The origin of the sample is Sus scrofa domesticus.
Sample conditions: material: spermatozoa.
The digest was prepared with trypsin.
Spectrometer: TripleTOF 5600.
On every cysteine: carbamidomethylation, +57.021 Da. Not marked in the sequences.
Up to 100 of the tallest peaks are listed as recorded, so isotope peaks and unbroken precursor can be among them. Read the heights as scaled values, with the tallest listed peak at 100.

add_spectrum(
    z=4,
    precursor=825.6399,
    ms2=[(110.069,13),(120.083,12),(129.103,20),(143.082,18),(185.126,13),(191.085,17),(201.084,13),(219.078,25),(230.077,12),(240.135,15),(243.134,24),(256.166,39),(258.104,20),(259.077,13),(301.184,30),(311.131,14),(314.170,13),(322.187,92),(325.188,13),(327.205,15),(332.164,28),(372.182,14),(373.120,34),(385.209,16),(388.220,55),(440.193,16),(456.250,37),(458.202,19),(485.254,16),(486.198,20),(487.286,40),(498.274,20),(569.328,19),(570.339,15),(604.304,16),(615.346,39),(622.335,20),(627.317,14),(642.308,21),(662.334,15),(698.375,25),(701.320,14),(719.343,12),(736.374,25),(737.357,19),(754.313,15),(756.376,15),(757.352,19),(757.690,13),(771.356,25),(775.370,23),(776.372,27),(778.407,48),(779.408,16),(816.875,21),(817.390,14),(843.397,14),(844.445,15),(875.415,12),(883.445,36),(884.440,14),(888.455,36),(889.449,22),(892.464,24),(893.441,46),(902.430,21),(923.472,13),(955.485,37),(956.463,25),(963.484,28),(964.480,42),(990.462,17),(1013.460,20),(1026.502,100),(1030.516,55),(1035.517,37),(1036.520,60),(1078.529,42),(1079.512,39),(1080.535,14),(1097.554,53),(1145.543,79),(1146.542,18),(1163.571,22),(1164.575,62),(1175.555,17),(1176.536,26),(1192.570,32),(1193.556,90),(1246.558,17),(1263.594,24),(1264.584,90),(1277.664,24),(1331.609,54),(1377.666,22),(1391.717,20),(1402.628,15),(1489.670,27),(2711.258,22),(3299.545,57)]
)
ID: SMLEKPTDGREVVCHASAWDFFNGKDFR
ID confidence: 0.90
Modifications: only the fixed ones
Formula: C145H215N41O44S2
Monoisotopic mass: 3298.5288 Da
Precursor error: +0.5 ppm
Order taken from the database: S1-M2, E4-K5, P6-D8, G9-A16, G24-D26, F27-R28
Peaks accounted for: 110.069 -> H immonium, 120.083 -> F immonium, 191.085 -> a2, 219.078 -> b2, 322.187 -> y2, 327.205 -> internal-KPT, 332.164 -> b3, 458.202 -> internal-DGRE, 622.335 -> y5, 719.343 -> y6-NH3, 736.374 -> y6, 757.352 -> b20^3, 757.690 -> b20^3 13C, 883.445 -> y7, 902.430 -> b8, 1030.516 -> y8, 1097.554 -> b10-H2O, 1145.543 -> y9, 1146.542 -> y9 13C, 1331.609 -> y10, 1402.628 -> y11, 1489.670 -> y12, 2711.258 -> y23, 3299.545 -> precursor